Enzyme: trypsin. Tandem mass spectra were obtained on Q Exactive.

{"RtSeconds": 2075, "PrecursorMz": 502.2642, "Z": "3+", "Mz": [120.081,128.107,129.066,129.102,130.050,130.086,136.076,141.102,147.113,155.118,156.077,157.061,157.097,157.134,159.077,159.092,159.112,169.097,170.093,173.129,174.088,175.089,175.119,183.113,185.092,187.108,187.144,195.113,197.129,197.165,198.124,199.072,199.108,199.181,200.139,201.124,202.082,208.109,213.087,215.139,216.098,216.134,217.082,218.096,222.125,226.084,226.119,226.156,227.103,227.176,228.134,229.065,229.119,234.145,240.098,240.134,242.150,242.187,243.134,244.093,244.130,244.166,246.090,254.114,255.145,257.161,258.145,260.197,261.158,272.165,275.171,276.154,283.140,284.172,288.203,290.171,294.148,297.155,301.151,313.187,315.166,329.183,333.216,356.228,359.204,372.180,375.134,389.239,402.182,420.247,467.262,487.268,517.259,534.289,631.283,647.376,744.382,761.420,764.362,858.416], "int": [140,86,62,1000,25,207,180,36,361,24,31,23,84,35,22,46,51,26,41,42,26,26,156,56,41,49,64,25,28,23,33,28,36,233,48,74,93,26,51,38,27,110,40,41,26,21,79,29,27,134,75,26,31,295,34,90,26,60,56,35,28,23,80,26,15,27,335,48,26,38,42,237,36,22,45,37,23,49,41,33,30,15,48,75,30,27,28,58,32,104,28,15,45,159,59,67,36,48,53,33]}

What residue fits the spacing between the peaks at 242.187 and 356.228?
Measured gap 114.041 versus residue mass 114.043: a match to asparagine (N).

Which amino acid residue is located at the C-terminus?
Lysine (K).

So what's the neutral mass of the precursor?
In daltons, 1503.771, from (m/z − 1.00728) × 3.

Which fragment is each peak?
129.102 is y1-H2O, 147.113 is y1, 234.145 is y2, 130.086 is y1-NH3, 534.289 is y5, 216.134 is y2-H2O, 420.247 is y4, 356.228 is b3, 647.376 is y6, 242.187 is b2, 297.155 is internal-LNS-H2O, 333.216 is y3, 761.420 is y7, 517.259 is y5-NH3, 301.151 is internal-NSV, 744.382 is b6, 283.140 is internal-NSV-H2O, 858.416 is b7, 315.166 is internal-LNS, 375.134 is internal-NME, 487.268 is b4

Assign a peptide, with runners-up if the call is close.
LKNMEQNLNSVSK - 99%

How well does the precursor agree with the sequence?
Theoretical m/z = 502.2645, thus error = -0.5 ppm.

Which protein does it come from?
Alpha-2-macroglobulin family protein (TDE_2137, Q73KT0), residues 1514 to 1526.

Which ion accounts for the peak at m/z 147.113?
m/z 147.113 is y1: the last residue (K), charge 1+.

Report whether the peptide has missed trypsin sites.
1, located after K2.